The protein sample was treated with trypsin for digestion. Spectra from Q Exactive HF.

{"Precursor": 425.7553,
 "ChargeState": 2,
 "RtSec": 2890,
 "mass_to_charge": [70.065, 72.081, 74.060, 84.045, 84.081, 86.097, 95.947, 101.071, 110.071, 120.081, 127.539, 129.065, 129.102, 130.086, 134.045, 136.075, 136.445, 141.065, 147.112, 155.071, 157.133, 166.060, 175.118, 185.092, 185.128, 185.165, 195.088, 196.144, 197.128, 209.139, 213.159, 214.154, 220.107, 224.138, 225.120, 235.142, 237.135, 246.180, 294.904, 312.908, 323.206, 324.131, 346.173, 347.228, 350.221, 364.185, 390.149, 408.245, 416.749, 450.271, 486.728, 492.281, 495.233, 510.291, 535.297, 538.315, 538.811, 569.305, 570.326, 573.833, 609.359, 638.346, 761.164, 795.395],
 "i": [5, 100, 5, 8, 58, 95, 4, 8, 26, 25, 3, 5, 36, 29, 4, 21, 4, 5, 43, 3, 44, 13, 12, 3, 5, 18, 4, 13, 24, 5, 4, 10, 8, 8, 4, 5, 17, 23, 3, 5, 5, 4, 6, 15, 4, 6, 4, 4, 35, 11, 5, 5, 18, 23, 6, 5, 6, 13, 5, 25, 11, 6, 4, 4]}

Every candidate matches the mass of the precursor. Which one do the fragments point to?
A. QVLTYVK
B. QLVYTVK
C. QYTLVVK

B; QLVYTVK.

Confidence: very high
Matched peaks:
147.112,y1 +K
246.180,y2 +V
347.228,y3 +T
510.291,y4 +Y
609.359,y5 +V
129.102,y1-H2O
130.086,y1-NH3
492.281,y4-H2O
224.138,b2-H2O
225.120,b2-NH3
323.206,b3-H2O
101.071,a1
214.154,a2
416.749,parent-H2O(2+)
185.165,int(LV-CO)
213.159,int(LV)
346.173,int(VYT-H2O)
364.185,int(VYT)
72.081,V immonium
74.060,T immonium
84.045,Q-NH3 immonium
84.081,K-NH3 immonium
86.097,L/I immonium
136.075,Y immonium